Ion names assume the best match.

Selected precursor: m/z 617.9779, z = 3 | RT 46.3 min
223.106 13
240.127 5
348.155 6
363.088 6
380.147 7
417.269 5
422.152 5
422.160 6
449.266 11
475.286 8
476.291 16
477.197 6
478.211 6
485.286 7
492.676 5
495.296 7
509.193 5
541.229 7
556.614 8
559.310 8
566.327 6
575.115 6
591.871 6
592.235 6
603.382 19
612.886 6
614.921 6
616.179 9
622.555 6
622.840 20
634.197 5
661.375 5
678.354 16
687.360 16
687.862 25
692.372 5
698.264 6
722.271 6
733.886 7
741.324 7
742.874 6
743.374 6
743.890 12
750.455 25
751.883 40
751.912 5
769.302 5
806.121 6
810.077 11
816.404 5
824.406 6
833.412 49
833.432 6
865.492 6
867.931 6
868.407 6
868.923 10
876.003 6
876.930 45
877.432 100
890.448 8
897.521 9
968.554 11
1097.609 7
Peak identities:
348.16	int FEA
380.15	int SYE
422.16	int YEE
449.27	y7^2
475.29	y4
477.20	int EFEA
509.19	int SYEE
603.38	y5
622.84	y10^2
678.35	y11-18^2
687.36	y11^2
687.86	y11^2 M+1
742.87	y12-18^2
743.37	y12-17^2
750.46	y6
751.88	y12^2
824.41	y13-18^2
833.41	y13^2
867.93	y14-18^2
868.41	y14-17^2
876.93	y14^2
897.52	y7
968.55	y8
1097.61	y9
Match: VSYEEFEAFFKKLSQ (99%)
Modified residues: none; Formula: C88H126N18O26; Theoretical neutral mass: 1850.9091 Da; Matched intensity: 49%; Backbone bonds with an ion: 11 of 14; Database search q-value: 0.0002; Measured neutral mass: 1850.912 Da; Order taken from the database: K12-Q15

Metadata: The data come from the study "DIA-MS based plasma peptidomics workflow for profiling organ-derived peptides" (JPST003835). The sample is from Mus musculus. Sample conditions: material: kidney; extract: endogenous peptide extract. The peptides were measured without protease digestion. Spectrometer: timsTOF HT.